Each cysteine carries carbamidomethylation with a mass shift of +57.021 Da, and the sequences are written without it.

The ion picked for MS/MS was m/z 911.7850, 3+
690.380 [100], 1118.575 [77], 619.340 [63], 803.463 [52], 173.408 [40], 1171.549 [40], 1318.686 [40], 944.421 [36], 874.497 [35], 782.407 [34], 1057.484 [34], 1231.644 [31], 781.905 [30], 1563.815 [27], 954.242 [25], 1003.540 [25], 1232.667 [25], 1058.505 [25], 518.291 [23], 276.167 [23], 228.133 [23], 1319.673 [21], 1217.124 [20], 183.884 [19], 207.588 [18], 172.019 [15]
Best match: VQVADAGDMGINPFSIDEAIATIETR, probability 0.99
Modified residues: none
Chemical formula: C117H189N31O42S
Precursor mass error: +0.2 ppm
Labelled peaks: y6 (690.380), y10 (1118.575), y5 (619.340), y7 (803.463), b12 (1171.549), y12 (1318.686), b10 (944.421), y8 (874.497), y14^2 isotope (782.407), b11 (1057.484), y11 (1231.644), y14^2 (781.905), y9 (1003.540), y4 (518.291), y2 (276.167), b2 (228.133)

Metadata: The sample originates from Ferrimicrobium acidiphilum DSM 19497. Sample conditions: strain: DSM 19497; material: cells. Protein digestion was performed with trypsin. Fragment spectra were generated by HCD and measured on Orbitrap Fusion.